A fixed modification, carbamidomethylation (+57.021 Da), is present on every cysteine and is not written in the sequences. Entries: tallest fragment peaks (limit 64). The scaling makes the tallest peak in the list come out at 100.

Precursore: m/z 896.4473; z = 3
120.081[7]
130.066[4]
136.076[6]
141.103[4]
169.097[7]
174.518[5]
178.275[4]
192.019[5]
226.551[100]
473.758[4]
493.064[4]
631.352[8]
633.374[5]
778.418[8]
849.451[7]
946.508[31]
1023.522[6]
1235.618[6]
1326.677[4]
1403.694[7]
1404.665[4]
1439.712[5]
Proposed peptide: IADIVTEWIQDPASSDPAFTVQQR
Probability correct: 90%
Modifications: none
Monoisotopic mass: 2686.3239 Da
Backbone bonds with an ion: 6 of 23
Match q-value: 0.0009
Residues the ladder does not order: I1-D11, P12-A13, S14-D16, T20-R24
Interpreted peaks: y5+ (631.352); y6+ (778.418); y7+ (849.451); y8+ (946.508); y8++ (473.758); y11+ (1235.618); y13+ (1403.694); Imm-F (120.081)

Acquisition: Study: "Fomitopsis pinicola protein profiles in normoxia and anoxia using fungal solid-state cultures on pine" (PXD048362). The sample was taken from Fomitopsis pinicola. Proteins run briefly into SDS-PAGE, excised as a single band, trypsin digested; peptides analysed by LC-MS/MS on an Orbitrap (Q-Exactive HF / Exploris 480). For digestion, trypsin was used. Note that the instrument was Orbitrap Exploris 480.